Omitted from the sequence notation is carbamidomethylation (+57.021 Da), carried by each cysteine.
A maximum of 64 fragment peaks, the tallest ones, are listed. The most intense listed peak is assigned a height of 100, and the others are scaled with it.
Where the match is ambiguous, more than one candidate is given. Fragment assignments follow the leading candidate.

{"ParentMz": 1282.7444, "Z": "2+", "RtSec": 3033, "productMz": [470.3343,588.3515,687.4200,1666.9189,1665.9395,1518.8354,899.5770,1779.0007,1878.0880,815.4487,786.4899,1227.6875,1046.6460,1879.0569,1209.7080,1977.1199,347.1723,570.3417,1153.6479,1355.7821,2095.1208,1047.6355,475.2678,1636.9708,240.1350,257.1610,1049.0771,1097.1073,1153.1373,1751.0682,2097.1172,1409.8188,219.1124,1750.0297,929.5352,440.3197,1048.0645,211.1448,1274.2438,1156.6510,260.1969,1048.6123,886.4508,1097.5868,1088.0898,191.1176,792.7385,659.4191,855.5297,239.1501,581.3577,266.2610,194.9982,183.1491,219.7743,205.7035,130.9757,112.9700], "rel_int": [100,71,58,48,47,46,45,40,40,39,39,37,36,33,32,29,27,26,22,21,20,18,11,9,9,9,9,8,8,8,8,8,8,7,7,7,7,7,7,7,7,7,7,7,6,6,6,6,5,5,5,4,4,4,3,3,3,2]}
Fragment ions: [(260.1969, "y2 +LK"), (470.3343, "y4 +PI"), (815.4487, "y7 +SEE"), (1156.6510, "y10 +EVL"), (1227.6875, "y11 +A"), (1355.7821, "y12 +K"), (1518.8354, "y13 +Y"), (1665.9395, "y14 +F"), (1779.0007, "y15 +L"), (1878.0880, "y16 +V"), (1977.1199, "y17 +V"), (219.1124, "b2 +AF"), (347.1723, "b3 +Q"), (475.2678, "b4 +K"), (588.3515, "b5 +I"), (687.4200, "b6 +V"), (786.4899, "b7 +V"), (899.5770, "b8 +L"), (1046.6460, "b9 +F"), (1209.7080, "b10 +Y"), (1636.9708, "b14"), (1750.0297, "b15 +L"), (2095.1208, "b18 +SEE"), (1048.0645, "b18 2+"), (1153.1373, "b20 2+ +PI"), (581.3577, "y5-H2O"), (570.3417, "b5-H2O"), (1088.0898, "b19-NH3 2+"), (191.1176, "a2"), (1274.2438, "parent-NH3 2+"), (183.1491, "int(PI-CO)"), (211.1448, "int(PI)"), (257.1610, "int(QK)"), (1153.6479, "b20 2+ M+1")]
Plausible peptides:
1) AFQKIVVLFYKAEVLSEEPILK | 99%
Modifications: none; Monoisotopic mass: 2563.4665 Da; Share of listed intensity explained: 80%; Residues whose order the peaks leave open: A1-F2, E13-V14, S16-E18, P19-I20, L21-K22

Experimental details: This one is from Homo sapiens. The digesting enzyme was trypsin. Note that fragmentation was by HCD.